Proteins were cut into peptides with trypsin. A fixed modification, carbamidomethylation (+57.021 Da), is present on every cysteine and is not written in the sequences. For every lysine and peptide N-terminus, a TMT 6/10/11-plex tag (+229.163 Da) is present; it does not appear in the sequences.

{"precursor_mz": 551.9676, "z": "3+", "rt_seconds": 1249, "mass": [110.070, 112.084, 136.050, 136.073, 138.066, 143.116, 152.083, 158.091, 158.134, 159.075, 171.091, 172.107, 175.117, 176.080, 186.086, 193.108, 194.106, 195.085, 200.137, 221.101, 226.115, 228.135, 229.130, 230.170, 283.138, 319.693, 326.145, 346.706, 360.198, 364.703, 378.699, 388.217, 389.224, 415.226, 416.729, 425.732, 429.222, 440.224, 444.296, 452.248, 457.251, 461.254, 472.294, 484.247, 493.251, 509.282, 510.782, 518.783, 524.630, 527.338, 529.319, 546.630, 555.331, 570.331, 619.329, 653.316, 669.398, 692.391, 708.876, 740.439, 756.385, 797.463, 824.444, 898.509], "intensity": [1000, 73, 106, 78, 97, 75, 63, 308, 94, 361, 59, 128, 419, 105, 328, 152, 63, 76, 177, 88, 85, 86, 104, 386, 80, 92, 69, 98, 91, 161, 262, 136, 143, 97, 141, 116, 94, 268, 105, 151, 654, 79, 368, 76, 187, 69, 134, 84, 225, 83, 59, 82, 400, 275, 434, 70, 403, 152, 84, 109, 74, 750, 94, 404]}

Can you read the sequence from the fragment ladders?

The precursor's neutral mass is 1652.881 Da, given m/z 551.9676 and charge 3+.

Here is the y series, read from the C-terminus and starting from water plus a proton (19.018):
y1 175.117: +156.099 = R
y3 360.198: +185.081 = perhaps A + N, or G + Q (order unknown)
y4 457.251: +97.053 = P
y5 570.331: +113.080 = L/I
y6 669.398: +99.067 = V
y7 740.439: +71.041 = A
y8 797.463: +57.024 = G
y9 898.509: +101.046 = T
Step from the last y ion to MH+: 755.38 = a gap of unknown composition

Beginning at a proton (1.007), read the b ions from the N-terminus:
b2 472.294: +471.287 = perhaps E + L/I, after taking off the terminal +229.16 (order unknown)
b3 619.329: +147.035 = M(+15.99)
b4 756.385: +137.056 = H

What the steps support is [471.287 Da]M[Oxidation]HTGAVLP[185.081 Da]R; they leave the rest open. Mass does not tell L from I, so L stands for either.

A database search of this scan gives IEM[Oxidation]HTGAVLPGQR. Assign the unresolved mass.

471.287 Da is [TMT6plex]-IE, whose residues add up to 471.290.
185.081 Da is GQ, whose residues add up to 185.080.
Calculated mass 1652.887 Da; observed 1652.881 Da.

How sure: 99%
Ion assignments:
* 110.070 = imm H
* 158.091 = y1-NH3
* 159.075 = internal-TG
* 175.117 = y1
* 186.086 = internal-GQ
* 228.135 = internal-GAV
* 229.130 = y4++
* 230.170 = whole tag
* 283.138 = internal-PGQ
* 360.198 = y3
* 378.699 = b4++
* 429.222 = b5++
* 440.224 = y4-NH3
* 444.296 = a2
* 457.251 = y4
* 472.294 = b2
* 484.247 = b7-H2O++
* 493.251 = b7++
* 509.282 = y10-H2O++
* 555.331 = b3-CH4SO
* 570.331 = y5
* 619.329 = b3
* 669.398 = y6
* 692.391 = b4-CH4SO
* 740.439 = y7
* 756.385 = b4
* 797.463 = y8
* 898.509 = y9